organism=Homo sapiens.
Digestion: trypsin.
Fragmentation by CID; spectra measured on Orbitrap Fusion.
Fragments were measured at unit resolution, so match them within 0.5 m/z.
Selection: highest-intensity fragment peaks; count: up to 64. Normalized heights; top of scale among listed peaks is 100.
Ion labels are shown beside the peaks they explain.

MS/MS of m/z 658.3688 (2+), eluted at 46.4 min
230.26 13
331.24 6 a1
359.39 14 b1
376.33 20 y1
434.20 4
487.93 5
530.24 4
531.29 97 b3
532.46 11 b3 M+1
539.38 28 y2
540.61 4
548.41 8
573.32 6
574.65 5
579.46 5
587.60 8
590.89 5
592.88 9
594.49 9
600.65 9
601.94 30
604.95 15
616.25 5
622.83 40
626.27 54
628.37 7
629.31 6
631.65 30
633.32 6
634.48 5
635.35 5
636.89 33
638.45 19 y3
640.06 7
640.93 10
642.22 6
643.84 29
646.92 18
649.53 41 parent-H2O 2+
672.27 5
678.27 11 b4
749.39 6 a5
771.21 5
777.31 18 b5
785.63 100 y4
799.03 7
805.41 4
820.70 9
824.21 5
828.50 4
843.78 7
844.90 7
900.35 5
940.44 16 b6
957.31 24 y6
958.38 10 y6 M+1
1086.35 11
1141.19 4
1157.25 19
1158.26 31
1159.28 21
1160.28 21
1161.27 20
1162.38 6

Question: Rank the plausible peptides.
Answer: [+229.1629]-EGDFVYK[+229.1629] (0.99)

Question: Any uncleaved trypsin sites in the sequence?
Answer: Zero missed sites.